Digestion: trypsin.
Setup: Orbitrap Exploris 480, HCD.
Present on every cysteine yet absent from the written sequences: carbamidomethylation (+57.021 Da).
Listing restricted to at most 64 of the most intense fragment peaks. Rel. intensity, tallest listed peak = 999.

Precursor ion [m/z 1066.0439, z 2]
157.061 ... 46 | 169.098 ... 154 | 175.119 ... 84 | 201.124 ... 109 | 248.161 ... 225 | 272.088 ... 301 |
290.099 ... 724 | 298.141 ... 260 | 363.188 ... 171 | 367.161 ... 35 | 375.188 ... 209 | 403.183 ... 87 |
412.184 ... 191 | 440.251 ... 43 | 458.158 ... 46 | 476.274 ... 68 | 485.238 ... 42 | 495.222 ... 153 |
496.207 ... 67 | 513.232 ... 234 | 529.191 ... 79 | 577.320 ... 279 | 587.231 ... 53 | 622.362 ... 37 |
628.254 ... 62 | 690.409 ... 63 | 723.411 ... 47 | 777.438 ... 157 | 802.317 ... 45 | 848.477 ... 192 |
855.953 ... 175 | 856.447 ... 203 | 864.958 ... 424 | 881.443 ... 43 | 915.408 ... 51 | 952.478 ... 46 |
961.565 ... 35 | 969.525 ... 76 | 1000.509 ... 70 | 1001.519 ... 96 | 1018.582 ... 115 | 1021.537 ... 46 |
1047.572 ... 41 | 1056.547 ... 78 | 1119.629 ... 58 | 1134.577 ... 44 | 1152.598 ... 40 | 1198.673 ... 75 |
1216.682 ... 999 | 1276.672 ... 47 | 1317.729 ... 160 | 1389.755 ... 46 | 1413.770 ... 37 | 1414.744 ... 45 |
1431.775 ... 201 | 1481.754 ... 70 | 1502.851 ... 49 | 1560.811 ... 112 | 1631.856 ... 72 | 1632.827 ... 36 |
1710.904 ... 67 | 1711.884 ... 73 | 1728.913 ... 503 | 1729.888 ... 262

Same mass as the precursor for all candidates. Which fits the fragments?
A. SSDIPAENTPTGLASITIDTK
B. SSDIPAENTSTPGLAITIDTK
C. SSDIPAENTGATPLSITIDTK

The answer is A.

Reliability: 0.99
Peak labels:
b2-H2O: 157.061
internal PA: 169.098
internal SI: 201.124
y2: 248.161
b3-H2O: 272.088
b3: 290.099
internal PAE: 298.141
y3: 363.188
a4: 375.188
b4: 403.183
internal PAEN: 412.184
internal PTGLA: 440.251
y4: 476.274
internal PAENT: 513.232
y5: 577.320
y6: 690.409
y7: 777.438
y8: 848.477
y17-H2O++: 855.953
y17-NH3++: 856.447
y17++: 864.958
b9: 915.408
y9: 961.565
y10: 1018.582
y11: 1119.629
y12-H2O: 1198.673
y12: 1216.682
y13: 1317.729
y14-H2O: 1413.770
y14-NH3: 1414.744
y14: 1431.775
y15: 1560.811
y16: 1631.856
y17-H2O: 1710.904
y17-NH3: 1711.884
y17: 1728.913